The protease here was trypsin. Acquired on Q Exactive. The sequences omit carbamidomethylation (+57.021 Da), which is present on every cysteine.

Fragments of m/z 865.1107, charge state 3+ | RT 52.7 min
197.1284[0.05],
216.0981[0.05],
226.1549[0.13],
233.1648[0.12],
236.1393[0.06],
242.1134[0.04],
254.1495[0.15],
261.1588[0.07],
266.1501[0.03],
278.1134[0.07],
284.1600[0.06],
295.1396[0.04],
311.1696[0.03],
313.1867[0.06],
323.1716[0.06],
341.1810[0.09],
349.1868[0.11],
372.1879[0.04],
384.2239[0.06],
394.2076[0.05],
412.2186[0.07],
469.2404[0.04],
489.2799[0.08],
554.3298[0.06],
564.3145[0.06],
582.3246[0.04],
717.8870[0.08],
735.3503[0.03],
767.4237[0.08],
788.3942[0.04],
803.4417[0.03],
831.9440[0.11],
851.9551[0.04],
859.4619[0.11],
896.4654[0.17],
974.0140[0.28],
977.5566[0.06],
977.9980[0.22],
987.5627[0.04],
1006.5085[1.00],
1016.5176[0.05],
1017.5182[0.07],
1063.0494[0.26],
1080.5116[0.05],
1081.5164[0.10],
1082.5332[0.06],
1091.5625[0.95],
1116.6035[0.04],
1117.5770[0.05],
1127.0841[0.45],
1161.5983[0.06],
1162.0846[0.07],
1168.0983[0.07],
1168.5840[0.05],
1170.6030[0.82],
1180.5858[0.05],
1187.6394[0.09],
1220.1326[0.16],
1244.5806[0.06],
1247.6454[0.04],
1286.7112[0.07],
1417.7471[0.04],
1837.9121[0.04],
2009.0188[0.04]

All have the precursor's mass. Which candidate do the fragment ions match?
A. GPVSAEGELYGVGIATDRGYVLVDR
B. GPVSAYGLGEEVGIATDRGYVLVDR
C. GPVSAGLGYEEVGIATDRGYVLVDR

C, peptide GPVSAGLGYEEVGIATDRGYVLVDR. Matched b and y ions: 11 for A, 13 for B and 18 for C.

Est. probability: 0.99
Assigned peaks:
  977.5566 y8
  489.2799 y8++
  717.8870 y13++
  767.4237 y14++
  831.9440 y15++
  896.4654 y16++
  977.9980 y17++
  1006.5085 y18++
  1063.0494 y19++
  1091.5625 y20++
  1127.0841 y21++
  1170.6030 y22++
  1220.1326 y23++
  254.1495 b3
  341.1810 b4
  412.2186 b5
  469.2404 b6
  582.3246 b7
  372.1879 y3-NH3
  803.4417 y7-H2O
  1247.6454 y11-NH3
  1417.7471 y13-NH3
  1161.5983 y22-H2O++
  1162.0846 y22-NH3++
  236.1393 b3-H2O
  323.1716 b4-H2O
  394.2076 b5-H2O
  564.3145 b7-H2O
  226.1549 a3
  313.1867 a4
  384.2239 a5
  554.3298 a7
  197.1284 PV internal
  216.0981 SAG internal
  266.1501 PVS-H2O internal
  284.1600 PVS internal